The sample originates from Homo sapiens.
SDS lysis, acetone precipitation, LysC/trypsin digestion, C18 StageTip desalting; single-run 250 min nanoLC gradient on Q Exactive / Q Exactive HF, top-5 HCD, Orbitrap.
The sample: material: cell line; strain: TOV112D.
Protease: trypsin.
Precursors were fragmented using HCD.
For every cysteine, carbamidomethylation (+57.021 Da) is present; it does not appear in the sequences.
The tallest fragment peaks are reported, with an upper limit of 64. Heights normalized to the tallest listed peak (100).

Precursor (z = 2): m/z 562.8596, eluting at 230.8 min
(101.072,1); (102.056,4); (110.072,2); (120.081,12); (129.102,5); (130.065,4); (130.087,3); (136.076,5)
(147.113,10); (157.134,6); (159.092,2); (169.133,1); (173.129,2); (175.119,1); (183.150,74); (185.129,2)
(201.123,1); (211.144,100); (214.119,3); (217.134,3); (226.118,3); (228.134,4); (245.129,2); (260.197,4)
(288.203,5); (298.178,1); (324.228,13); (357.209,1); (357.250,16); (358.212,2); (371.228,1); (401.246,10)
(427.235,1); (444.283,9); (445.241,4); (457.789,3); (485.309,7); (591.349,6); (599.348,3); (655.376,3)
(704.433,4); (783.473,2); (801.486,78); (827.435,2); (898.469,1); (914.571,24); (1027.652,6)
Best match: PLLPLFSPIK
Probability correct: 99%
PTMs: none; Formula: C57H93N11O12; Calculated mass: 1123.7005 Da; Precursor mass error: +3.7 ppm; Protein: Sal-like protein 2 (SALL2, Q9Y467); Residues: 237-246; Observed mass: 1123.705 Da; Order taken from the database: none
Annotated peaks: y(1) 147.113, y(2) 260.197, y(3) 357.250, y(4) 444.283, y(5) 591.349, y(6) 704.433, y(7) 801.486, y(7)²⁺ 401.246, y(8) 914.571, y(8)²⁺ 457.789, y(9) 1027.652, b(2) 211.144, b(3) 324.228, y(1)-H2O 129.102, y(1)-NH3 130.087, y(7)-H2O 783.473, a(2) 183.150, internal SPI 298.178, internal PLF 358.212, internal PLFS 445.241, imm(F) 120.081